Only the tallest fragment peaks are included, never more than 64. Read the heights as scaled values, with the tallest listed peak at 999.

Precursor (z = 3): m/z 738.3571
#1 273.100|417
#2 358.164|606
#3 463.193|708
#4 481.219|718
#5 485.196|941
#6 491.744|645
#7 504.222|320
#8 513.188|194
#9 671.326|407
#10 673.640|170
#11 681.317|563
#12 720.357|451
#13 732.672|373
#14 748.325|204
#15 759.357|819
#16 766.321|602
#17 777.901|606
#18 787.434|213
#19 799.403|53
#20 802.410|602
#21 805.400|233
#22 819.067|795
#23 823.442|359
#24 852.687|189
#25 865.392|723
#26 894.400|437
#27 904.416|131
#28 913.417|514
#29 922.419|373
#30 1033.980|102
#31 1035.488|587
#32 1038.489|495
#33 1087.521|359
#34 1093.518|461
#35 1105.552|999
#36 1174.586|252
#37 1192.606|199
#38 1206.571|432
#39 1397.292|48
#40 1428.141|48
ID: HGASC[Carbamidomethyl]PVGVGVSC[Carbamidomethyl]SADRQALGK
ID confidence: 90%
Modifications: carbamidomethylation on C5 and carbamidomethylation on C13
Intensity explained: 35%
From protein: fumarate hydratase (CHLRE_06g254400v5, A8HYA9)
Order not shown by the fragments: G2-C5, V7-G8, V11-S12, C13-A15, D16-Q18, A19-G21
What each peak is: 1105.552 (y10), 865.392 (b9), 766.321 (b8), 802.410 (y16 2+), 913.417 (b18 2+), 1038.489 (y21 2+), 732.672 (prec-NH3 3+), 922.419 (b10), 1087.521 (y10-H2O), 1174.586 (y11-H2O), 787.434 (y7), 748.325 (b8-H2O), 513.188 (b5), 904.416 (b10-H2O), 1033.980 (b21 2+)

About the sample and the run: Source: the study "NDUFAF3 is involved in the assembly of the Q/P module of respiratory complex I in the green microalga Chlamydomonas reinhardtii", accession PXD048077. The biological source of the sample is Chlamydomonas reinhardtii. Conditions of this sample: material: purified mitochondria; extract: immunoprecipitation eluate. Peptides were generated by digestion with trypsin. For these measurements the instrument was Q Exactive.